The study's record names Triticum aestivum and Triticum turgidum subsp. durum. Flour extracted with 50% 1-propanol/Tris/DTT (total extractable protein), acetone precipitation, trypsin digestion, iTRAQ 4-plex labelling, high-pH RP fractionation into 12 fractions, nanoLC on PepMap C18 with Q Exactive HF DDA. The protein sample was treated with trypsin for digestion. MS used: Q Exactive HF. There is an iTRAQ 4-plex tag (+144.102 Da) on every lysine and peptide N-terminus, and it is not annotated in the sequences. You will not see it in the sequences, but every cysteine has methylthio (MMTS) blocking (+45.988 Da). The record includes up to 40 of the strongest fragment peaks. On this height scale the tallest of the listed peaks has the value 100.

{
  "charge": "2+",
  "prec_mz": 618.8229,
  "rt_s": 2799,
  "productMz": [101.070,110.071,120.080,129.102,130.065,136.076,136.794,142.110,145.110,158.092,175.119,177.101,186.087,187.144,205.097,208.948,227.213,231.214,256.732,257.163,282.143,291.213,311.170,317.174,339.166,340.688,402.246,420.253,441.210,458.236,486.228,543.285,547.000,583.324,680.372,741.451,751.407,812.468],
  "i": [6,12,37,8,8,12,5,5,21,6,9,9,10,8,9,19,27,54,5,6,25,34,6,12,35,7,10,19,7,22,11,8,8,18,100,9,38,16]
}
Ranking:
* EDPALM[+15.9949]EK, 60%
* PEDPYAEK, 5%
* anything else, 35%
Matched peaks, taking the likeliest candidate: 145.110 -> cleaved tag; 291.213 -> y_1; 340.688 -> y_4++; 402.246 -> y_2-H2O; 420.253 -> y_2; 458.236 -> a_3; 486.228 -> b_3; 680.372 -> y_4; 751.407 -> y_5